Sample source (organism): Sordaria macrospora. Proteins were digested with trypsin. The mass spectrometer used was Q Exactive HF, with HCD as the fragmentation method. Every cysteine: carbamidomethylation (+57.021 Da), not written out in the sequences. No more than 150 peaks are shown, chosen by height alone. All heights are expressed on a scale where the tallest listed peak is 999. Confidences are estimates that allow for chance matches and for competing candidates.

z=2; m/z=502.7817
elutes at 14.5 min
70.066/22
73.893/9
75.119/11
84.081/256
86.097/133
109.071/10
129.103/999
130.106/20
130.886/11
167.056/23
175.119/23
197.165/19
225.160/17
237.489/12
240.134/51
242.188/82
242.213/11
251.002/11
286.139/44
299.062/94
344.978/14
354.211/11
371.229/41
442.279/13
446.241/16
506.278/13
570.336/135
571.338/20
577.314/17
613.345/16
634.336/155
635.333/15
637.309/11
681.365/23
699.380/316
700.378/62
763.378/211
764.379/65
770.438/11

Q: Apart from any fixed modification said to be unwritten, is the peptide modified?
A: Yes - oxidation on M7.

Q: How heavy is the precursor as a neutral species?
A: From (m/z − 1.00728) × 2 we get 1003.549 Da.

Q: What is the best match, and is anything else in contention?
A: IKEGAAM(+15.99)IR
Probability correct: 99%
Next best: -

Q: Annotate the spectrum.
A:
ion	m/z
y7-CH4SO	699.380
Imm-K-NH3	84.081
y7	763.378
y6	634.336
y6-CH4SO	570.336
Imm-L/I	86.097
b2	242.188
y7 M+1	764.379
y7-CH4SO M+1	700.378
b3	371.229
y1	175.119
y6-CH4SO M+1	571.338
b2-NH3	225.160
y5	577.314
y8 2+	446.241
y4-CH4SO	442.279
y4	506.278

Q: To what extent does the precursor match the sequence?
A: Calculated m/z: 502.7815; error: +0.4 ppm.

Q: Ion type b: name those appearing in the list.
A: b2 and b3.

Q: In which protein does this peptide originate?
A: pyridoxal 5'-phosphate synthase (glutamine hydrolyzing) (SMACR_04671, A0A8S8ZUG5), residues 142 to 150.